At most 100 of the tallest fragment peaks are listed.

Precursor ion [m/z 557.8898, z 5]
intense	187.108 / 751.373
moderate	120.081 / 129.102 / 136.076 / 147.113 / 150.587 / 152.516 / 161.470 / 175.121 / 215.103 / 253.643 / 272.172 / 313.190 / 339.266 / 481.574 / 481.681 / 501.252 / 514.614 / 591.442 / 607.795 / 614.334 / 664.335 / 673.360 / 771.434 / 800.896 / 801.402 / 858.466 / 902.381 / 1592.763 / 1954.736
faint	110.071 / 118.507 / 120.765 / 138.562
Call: DVLSYHIPFLVSSIEDFK[+58.0055]DHIPR (unlikely)
Neutral mass: 2784.413 Da
Marked peaks: 175.121 -> y1; 272.172 -> y2; 607.795 -> y9^2; 664.335 -> y10^2; 751.373 -> y12^2; 501.252 -> y12^3; 800.896 -> y13^2; 215.103 -> b2; 187.108 -> a2; 110.071 -> immonium H; 120.081 -> immonium F; 136.076 -> immonium Y; 801.402 -> y13^2 13C

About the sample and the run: The sample under study is from Homo sapiens. Sample conditions: material: immortalized podocytes, streptavidin pulldown; treatment: BioID bait Rac1; genotype: nucleotide-free mutant. Digestion enzyme: trypsin. The instrument was Orbitrap Fusion.